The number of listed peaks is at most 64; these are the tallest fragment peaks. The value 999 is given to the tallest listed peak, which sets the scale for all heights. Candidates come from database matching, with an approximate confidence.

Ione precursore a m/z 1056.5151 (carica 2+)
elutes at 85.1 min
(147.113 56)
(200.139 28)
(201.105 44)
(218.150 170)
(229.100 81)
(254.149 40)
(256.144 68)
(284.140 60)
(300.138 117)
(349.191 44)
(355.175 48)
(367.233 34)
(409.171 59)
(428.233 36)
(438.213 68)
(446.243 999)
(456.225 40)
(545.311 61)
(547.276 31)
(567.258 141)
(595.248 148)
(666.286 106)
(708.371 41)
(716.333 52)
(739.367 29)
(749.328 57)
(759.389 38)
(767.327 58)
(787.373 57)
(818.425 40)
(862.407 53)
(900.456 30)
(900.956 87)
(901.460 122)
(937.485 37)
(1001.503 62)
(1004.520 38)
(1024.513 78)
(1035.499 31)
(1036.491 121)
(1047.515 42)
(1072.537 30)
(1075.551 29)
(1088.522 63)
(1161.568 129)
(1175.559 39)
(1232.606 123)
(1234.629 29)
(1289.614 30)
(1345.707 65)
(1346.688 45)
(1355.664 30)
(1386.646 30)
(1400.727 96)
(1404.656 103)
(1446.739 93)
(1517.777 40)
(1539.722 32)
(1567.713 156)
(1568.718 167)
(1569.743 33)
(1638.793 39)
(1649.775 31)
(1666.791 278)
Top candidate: [Gln->pyro-Glu]-QEAPWATLAHSTQYVPMAK
Confidence in the match: almost certain, 99%
Modified residues: cyclisation to pyroglutamate on the N-terminus
Chemical formula: C96H142N24O28S
Mass error: +0.5 ppm
Explained intensity: 82%
Bond coverage: 15 of 18
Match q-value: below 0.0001
From protein: Extracellular solute-binding protein, family 5 (Pden_1671, A1B2M4)
Assigned peaks: 147.113 = y1, 200.139 = y2-H2O, 201.105 = internal-PM-CO, 218.150 = y2, 229.100 = internal-PM, 256.144 = internal-PW-CO, 284.140 = internal-PW, 300.138 = internal-PMA, 349.191 = y3, 355.175 = internal-APW, 409.171 = b4, 428.233 = y4-H2O, 446.243 = y4, 456.225 = internal-PWAT, 545.311 = y5, 567.258 = a5, 595.248 = b5, 666.286 = b6, 708.371 = y6, 749.328 = b7-H2O, 759.389 = y14^2, 767.327 = b7, 862.407 = b8-H2O, 900.956 = y16^2, 901.460 = y16^2 13C, 937.485 = y8, 1024.513 = y9, 1047.515 = prec-H2O^2, 1088.522 = b10, 1161.568 = y10, 1175.559 = b11, 1232.606 = y11, 1345.707 = y12, 1386.646 = b13-H2O, 1404.656 = b13, 1446.739 = y13, 1517.777 = y14, 1539.722 = a14, 1567.713 = b14, 1568.718 = b14 13C, 1638.793 = a15, 1649.775 = b15-NH3, 1666.791 = b15

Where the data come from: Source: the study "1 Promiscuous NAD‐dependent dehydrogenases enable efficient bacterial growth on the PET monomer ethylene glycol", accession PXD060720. The sample originates from Paracoccus denitrificans SD1. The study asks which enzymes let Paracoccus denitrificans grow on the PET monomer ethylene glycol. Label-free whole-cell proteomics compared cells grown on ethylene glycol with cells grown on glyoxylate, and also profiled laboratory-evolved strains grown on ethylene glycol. Experimental condition: material: cells. Protein cleavage by trypsin. Tandem mass spectra were obtained on Orbitrap Exploris 480 by means of HCD fragmentation.